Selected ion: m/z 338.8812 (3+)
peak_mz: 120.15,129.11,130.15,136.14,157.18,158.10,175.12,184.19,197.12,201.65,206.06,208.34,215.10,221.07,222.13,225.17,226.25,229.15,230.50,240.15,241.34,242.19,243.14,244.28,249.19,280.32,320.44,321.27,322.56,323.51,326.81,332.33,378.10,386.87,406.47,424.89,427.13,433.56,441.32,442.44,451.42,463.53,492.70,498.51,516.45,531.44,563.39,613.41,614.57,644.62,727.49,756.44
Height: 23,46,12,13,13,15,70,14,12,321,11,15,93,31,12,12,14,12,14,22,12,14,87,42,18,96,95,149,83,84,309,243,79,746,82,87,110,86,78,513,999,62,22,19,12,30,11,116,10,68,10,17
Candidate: IEKIEVKR 99%
Molecular formula: C45H83N13O13
Precursor mass error: -1.5 ppm
Bond coverage: 6 of 7
Protein: Large ribosomal subunit protein bL19 (rplS, A6QGE1)
Residues: 83-90
Measured neutral mass: 1013.622 Da
Explained peaks: 175.12 (y1), 201.65 (y3++), 531.44 (y4), 644.62 (y5), 322.56 (y5++), 386.87 (y6++), 451.42 (y7++), 243.14 (b2), 613.41 (b5), 442.44 (y7-H2O++), 215.10 (a2), 614.57 (b5 13C)

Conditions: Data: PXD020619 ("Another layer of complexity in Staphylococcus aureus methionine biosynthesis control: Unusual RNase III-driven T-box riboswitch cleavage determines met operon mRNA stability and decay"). Species: Staphylococcus aureus subsp. aureus str. Newman. Sample conditions: strain: Newman; material: cells; medium: chemically defined medium without methionine; treatment: methionine addition after methionine deprivation; dose: 10 mM methionine. Protein cleavage by trypsin. Fragment masses are of low resolution, good to about 0.5 m/z.